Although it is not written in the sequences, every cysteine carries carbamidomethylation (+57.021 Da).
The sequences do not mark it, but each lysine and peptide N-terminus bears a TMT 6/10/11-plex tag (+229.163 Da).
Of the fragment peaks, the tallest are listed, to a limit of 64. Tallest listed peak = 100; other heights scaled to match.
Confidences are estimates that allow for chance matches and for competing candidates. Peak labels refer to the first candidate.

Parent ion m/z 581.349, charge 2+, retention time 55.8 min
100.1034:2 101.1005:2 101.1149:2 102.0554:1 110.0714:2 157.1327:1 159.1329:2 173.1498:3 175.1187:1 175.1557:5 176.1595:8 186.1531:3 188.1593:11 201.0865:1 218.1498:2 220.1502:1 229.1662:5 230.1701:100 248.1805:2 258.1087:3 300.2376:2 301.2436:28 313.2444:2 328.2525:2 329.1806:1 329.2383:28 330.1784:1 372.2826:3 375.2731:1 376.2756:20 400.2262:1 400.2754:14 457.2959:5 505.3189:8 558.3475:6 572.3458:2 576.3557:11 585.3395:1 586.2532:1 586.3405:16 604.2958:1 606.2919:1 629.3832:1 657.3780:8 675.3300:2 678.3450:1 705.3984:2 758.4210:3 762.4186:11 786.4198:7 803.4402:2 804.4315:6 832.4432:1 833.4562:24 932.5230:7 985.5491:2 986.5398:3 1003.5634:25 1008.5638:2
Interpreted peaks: 102.0554 (E immonium), 201.0865 (int EA), 230.1701 (cleaved tag), 258.1087 (int AGE), 301.2436 (a1), 329.2383 (b1), 372.2826 (a2), 376.2756 (y1), 400.2754 (b2), 457.2959 (b3), 505.3189 (y2), 558.3475 (y3-H2O), 572.3458 (precursor-H2O^2), 576.3557 (y3), 586.3405 (b4), 629.3832 (a5), 657.3780 (b5), 705.3984 (y4), 758.4210 (a6), 762.4186 (y5), 786.4198 (b6), 833.4562 (y6)
Ranking:
#1 VAGEAEK 99%
Formula: C45[13C]8H90N10[15N]2O16; Explained intensity: 72%; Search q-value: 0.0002; Protein's organism: Canis lupus; Precursor neutral mass: 1160.683 Da; Order not fixed by the main ion series: none

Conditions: The sample material stems from Canis lupus familiaris. Lithium-heparin plasma; BCA, reduction (DTT), alkylation (IAA), acetone precipitation, trypsin digestion; TMT sixplex labelling with pooled internal standard at 126; nanoLC C18 50 cm, 120 min gradient; Q Exactive Plus DDA Top8 positive mode, HCD. Recorded for this sample: material: blood plasma. The digesting enzyme was trypsin. What were the spectra measured on? Q Exactive Plus.